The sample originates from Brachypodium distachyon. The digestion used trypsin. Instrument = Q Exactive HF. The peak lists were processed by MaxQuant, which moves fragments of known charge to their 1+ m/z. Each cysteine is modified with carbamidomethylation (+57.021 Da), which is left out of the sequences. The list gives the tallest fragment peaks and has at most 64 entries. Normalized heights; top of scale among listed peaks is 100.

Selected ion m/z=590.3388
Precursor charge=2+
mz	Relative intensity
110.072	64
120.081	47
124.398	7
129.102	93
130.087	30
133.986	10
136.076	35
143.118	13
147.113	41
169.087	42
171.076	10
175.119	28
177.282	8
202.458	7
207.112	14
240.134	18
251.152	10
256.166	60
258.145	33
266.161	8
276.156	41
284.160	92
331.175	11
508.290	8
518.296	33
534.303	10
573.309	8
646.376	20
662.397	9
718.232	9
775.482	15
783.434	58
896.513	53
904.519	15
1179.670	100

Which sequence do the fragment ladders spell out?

The precursor m/z of 590.3388 at charge 2+ translates to a neutral mass of 1178.663 Da.

y series, C-terminal end first, starting from the mass of water plus a proton (19.018):
y1 147.113: +128.095 = K
y2 276.156: +129.043 = E
y 646.376: +370.220 = a gap, not read here
y 783.434: +137.058 = H
y 896.513: +113.079 = L/I
Final y -> MH+: 283.16 = a gap, not read here

b series (read from the N-terminus; start 1.007, a proton):
b 171.076: +170.069 = a gap, not read here
b 284.160: +113.084 = L/I
b 534.303: +250.143 = maybe H + L/I; order not shown
b 662.397: +128.094 = K
b 775.482: +113.085 = L/I
b 904.519: +129.037 = E
Difference between MH+ less water and the last b ion: 257.14 = maybe E + K, or R + T; order not shown

These steps get as far as <170.069>LLHKLEEK, leaving the gaps open. Leu and Ile weigh the same, so both are written L.

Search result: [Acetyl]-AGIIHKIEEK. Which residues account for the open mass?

- [Acetyl]-AG: calculated 170.069, observed 170.069
Peptide mass: 1178.666 Da (calculated).

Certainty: 99%
Labelled peaks: 110.072 Imm-H, 129.102 y1-H2O, 130.087 y1-NH3, 147.113 y1, 171.076 b2, 251.152 internal-IH, 256.166 a3, 258.145 y2-H2O, 266.161 internal-HK, 276.156 y2, 284.160 b3, 508.290 internal-HKIE, 534.303 b5, 646.376 y5, 662.397 b6, 775.482 b7, 783.434 y6, 896.513 y7, 904.519 b8, 1179.670 p